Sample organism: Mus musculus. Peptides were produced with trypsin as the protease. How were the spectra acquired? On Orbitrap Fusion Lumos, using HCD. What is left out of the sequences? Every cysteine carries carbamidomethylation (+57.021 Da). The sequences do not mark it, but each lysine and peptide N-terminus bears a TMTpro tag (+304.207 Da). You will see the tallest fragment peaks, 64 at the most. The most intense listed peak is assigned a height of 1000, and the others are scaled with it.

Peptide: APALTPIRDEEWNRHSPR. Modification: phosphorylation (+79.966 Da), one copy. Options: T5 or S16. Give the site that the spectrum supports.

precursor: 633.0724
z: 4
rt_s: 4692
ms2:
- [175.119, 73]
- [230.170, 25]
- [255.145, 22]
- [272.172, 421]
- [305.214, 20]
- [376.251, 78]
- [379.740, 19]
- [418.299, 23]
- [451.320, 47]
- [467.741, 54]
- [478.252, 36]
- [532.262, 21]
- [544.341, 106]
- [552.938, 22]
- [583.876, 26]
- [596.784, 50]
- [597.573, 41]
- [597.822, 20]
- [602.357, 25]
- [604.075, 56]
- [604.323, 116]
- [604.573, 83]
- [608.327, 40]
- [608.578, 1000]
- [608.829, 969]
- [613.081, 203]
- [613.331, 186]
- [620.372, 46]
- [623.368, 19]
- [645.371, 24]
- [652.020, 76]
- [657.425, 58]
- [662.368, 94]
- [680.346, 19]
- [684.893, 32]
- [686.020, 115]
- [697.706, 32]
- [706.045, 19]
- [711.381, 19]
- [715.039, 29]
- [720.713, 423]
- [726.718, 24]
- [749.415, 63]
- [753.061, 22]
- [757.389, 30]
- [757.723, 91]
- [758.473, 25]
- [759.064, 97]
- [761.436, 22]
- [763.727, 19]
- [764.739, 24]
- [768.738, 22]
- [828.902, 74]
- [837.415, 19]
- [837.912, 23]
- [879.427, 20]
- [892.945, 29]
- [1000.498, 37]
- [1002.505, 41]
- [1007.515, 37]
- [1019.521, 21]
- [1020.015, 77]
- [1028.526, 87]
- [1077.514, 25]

On the basis of b9++ at 620.372, b14+++ at 652.020 and b11++ at 749.415, the site that fits is S16, not T5. The site is S16: APALTPIRDEEWNRHS[Phospho]PR.

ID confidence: 99%
Identified fragments: precursor-H3PO4++++ = 608.578; precursor-H3PO4++++ iso1 = 608.829; y2 = 272.172; b3 = 544.341; y17-H3PO4++ = 1028.526; b1 = 376.251; b14+++ = 652.020; y1 = 175.119; b11++ = 749.415; b4 = 657.425; y7-H3PO4++ = 467.741; y9-H3PO4++ = 596.784; b9++ = 620.372; y4-H3PO4 = 478.252; b10++ = 684.893; b15+++ = 697.706; y17++ = 1077.514; b5 = 758.473; y13-H3PO4++ iso1 = 837.912; y2-NH3 = 255.145; y8-H3PO4++ = 532.262; intact tag = 305.214; y13-H3PO4++ = 837.415